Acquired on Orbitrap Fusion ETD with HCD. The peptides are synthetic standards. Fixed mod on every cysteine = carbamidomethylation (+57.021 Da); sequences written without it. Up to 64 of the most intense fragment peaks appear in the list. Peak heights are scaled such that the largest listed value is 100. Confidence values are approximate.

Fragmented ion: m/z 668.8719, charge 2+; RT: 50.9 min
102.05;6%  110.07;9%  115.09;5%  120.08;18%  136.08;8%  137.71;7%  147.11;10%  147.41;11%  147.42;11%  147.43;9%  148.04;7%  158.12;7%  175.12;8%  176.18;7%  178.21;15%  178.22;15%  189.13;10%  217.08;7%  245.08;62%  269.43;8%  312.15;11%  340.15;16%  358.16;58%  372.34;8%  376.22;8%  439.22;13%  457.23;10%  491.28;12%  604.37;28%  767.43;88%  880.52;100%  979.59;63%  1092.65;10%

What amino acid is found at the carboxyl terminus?
Lysine, written K.

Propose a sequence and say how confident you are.
EDIVIYLSSLGK
Est. probability: 0.99

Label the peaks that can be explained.
102.05: a1
136.08: Imm-Y
147.11: y1
217.08: a2
245.08: b2
340.15: b3-H2O
358.16: b3
376.22: VIY internal
439.22: b4-H2O
457.23: b4
491.28: y5
604.37: y6
767.43: y7
880.52: y8
979.59: y9
1092.65: y10

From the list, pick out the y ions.
y1, y5, y6, y7, y8, y9 and y10.